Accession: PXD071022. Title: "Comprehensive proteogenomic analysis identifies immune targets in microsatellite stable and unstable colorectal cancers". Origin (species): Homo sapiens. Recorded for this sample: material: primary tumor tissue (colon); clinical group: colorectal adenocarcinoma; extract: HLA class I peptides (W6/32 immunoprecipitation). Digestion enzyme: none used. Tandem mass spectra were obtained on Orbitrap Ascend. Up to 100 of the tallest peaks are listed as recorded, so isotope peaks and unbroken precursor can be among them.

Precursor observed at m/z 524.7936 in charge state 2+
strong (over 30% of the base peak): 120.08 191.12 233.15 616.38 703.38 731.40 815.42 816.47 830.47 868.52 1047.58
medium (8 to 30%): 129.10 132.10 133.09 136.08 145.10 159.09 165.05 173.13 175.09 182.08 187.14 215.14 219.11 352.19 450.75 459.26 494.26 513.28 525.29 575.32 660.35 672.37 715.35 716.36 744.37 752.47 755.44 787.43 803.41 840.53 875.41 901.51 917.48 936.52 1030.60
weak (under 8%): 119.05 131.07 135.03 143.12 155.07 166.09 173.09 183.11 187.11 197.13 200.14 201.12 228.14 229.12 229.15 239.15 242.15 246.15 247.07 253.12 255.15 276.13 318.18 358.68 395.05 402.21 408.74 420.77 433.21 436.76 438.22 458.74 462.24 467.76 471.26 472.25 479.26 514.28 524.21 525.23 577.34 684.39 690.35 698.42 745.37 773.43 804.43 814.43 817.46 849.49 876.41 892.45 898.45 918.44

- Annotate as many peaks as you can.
  imm F = 120.08 | y1 = 132.10 | a2 = 191.12 | b2 = 219.11 | y2-H2O = 242.15 | b3 = 318.18 | b4 = 433.21 | y5 = 616.38 | y6 = 731.40 | y7 = 830.47 | y8 = 901.51 | b8 = 917.48

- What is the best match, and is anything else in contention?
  {"FAVDSLRQL": "99%"}
Another precursor seems to contribute: ISDRLIGIY (2+), giving y1 = 182.08 | b2 = 201.12 | b4 = 472.25 | b6 = 698.42 | b7 = 755.44 | b8 = 868.52